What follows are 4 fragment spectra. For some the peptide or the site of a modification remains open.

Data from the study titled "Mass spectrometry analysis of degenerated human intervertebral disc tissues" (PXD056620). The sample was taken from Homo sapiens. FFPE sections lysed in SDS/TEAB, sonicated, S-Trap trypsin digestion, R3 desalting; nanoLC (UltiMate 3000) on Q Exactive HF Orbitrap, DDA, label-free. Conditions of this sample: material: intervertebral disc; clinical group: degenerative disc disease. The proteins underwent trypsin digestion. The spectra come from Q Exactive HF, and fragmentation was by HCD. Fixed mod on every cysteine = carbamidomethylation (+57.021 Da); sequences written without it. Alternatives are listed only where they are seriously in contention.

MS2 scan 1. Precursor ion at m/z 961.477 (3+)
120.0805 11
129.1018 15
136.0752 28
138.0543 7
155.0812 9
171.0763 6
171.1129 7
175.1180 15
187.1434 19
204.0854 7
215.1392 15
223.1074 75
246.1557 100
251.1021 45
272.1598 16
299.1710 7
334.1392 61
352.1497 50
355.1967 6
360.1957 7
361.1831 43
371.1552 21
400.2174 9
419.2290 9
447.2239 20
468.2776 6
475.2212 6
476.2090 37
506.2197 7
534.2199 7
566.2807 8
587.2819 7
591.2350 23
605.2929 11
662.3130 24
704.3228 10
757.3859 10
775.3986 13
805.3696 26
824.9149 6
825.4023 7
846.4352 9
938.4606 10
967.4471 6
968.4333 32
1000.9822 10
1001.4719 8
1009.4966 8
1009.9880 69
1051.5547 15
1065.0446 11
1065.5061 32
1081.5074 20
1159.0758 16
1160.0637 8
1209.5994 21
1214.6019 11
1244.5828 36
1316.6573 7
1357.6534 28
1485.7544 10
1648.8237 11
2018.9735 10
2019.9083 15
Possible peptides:
1. SYTITGLQPGTDYKIYLYTLN(+0.98)DN(+0.98)AR, 0.99
Chemical formula: C130H196N30O44
Calculated monoisotopic mass: 2881.4022 Da
Source protein: Fibronectin (FN1, P02751)
Stretches of unproven order: S1-Y2, G6-Q8, P9-D12
Fragment assignments:
136.0752 imm Y
155.0812 int PG
171.1129 int GL
175.1180 y1
187.1434 int TI-CO
215.1392 int TI
223.1074 a2
246.1557 y2
251.1021 b2
272.1598 int ITG
299.1710 int GLQ
334.1392 b3-H2O
352.1497 b3
361.1831 y3
371.1552 int PGTD
400.2174 int TGLQ
447.2239 b4-H2O
476.2090 y4
534.2199 int PGTDY
566.2807 b5
591.2350 y5
605.2929 b6-H2O
662.3130 int PGTDYK
704.3228 y6
805.3696 y7
824.9149 y13(2+)
846.4352 b8-H2O
968.4333 y8
1000.9822 y17-H2O(2+)
1001.4719 y17-NH3(2+)
1009.9880 y17(2+)
1065.5061 y18-NH3(2+)
1081.5074 y9
1159.0758 y20(2+)
1209.5994 y21(2+)
1244.5828 y10
1316.6573 y23(2+)
1357.6534 y11
1485.7544 y12
1648.8237 y13
2018.9735 y17

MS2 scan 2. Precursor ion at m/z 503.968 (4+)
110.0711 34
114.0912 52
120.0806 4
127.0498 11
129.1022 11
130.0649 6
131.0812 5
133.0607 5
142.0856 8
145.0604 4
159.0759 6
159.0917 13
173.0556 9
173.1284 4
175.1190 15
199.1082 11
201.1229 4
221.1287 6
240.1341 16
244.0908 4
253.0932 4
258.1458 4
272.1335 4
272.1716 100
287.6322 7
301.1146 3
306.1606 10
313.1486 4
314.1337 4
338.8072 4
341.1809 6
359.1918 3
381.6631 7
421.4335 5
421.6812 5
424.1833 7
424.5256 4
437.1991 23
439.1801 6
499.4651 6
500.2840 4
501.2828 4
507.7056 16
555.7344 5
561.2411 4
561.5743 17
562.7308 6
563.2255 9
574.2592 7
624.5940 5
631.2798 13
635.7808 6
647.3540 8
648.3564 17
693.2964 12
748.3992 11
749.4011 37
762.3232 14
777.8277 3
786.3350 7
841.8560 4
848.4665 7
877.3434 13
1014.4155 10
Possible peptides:
1. (+27.99)-IGDQWDKQHDMGHMMR, 0.80
Fragment assignments:
110.0711 imm H
114.0912 a1
142.0856 b1
145.0604 int GD-CO
159.0917 imm W
173.0556 int GD
175.1190 y1
199.1082 b2
244.0908 int DQ
253.0932 int HD
287.6322 y4(2+)
301.1146 int GDQ
306.1606 y2
314.1337 b3
338.8072 y8(3+)
381.6631 y6(2+)
437.1991 y3
439.1801 y7(2+)
499.4651 parent-H2O(4+)
507.7056 y8(2+)
562.7308 y9-H2O(2+)
563.2255 y9-NH3(2+)
574.2592 y4
624.5940 y15(3+)
631.2798 y5
635.7808 y10(2+)
693.2964 y11(2+)
762.3232 y6
777.8277 y12-NH3(2+)
786.3350 y12(2+)
841.8560 y13-NH3(2+)
877.3434 y7
1014.4155 y8

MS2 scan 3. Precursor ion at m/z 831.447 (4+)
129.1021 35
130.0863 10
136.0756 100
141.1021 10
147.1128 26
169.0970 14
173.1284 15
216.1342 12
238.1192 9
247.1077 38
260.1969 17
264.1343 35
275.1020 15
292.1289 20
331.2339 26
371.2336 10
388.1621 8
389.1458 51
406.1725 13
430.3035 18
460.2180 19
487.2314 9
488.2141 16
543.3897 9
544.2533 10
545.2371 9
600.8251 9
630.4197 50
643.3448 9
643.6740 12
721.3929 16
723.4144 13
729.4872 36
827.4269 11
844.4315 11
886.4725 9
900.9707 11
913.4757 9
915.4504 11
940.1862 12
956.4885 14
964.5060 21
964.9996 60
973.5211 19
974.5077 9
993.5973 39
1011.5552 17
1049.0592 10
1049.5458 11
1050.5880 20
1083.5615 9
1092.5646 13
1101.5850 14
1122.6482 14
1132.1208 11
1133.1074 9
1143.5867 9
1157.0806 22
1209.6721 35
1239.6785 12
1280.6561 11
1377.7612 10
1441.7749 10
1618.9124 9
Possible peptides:
1. QYNVGPSVSKYPLRN(+0.98)LQPASEYTVSLVAIK, 0.70
2. QYNVGPSVSKYPLRNLQ(+0.98)PASEYTVSLVAIK, 0.25
Source protein: Fibronectin (FN1, P02751)
Fragment assignments (top candidate):
129.1021 y1-H2O
130.0863 y1-NH3
136.0756 imm Y
141.1021 int PA-CO
147.1128 y1
169.0970 int PA
216.1342 int SK
260.1969 y2
264.1343 a2
275.1020 b2-NH3
292.1289 b2
331.2339 y3
388.1621 b3-H2O
389.1458 b3-NH3
406.1725 b3
430.3035 y4
487.2314 b4-H2O
488.2141 b4-NH3
543.3897 y5
544.2533 b5-H2O
545.2371 b5-NH3
630.4197 y6
723.4144 int PLRN(+0.98)LQ
729.4872 y7
844.4315 b15-NH3(2+)
900.9707 b16-NH3(2+)
940.1862 y26(3+)
964.5060 b17-H2O(2+)
964.9996 b17-NH3(2+)
993.5973 y9
1050.5880 y19(2+)
1092.5646 b20-NH3(2+)
1122.6482 y10
1132.1208 y20(2+)
1157.0806 b21-NH3(2+)
1209.6721 y11
1239.6785 y22(2+)
1377.7612 y13
1618.9124 y15

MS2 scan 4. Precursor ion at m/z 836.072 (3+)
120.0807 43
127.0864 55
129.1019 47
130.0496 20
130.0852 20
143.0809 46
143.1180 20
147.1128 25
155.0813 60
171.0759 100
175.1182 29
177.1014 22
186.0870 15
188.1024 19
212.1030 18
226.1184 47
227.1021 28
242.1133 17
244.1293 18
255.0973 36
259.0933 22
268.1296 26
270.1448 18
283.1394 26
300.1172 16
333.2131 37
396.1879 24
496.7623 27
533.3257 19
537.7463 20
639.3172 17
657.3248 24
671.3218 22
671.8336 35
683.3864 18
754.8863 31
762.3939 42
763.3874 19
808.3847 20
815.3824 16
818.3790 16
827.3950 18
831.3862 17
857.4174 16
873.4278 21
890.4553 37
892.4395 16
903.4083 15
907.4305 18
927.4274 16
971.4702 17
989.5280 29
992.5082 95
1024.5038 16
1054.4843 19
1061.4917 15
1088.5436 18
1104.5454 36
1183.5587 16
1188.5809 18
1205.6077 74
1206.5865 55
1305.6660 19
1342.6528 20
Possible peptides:
1. (+27.99)-TEIDKPSQM(+15.99)QVTDVQDNSISVK, 0.55
2. (+27.99)-TEIDKP(+15.99)SQMQVTDVQDNSISVK, 0.20
Fragment assignments (top candidate):
129.1019 y1-H2O
130.0496 b1
130.0852 y1-NH3
147.1128 y1
259.0933 b2
333.2131 y3
533.3257 y5
537.7463 b9(2+)
762.3939 y7
873.4278 y8-NH3
890.4553 y8
927.4274 b8
989.5280 y9
1104.5454 y10
1188.5809 y11-NH3
1205.6077 y11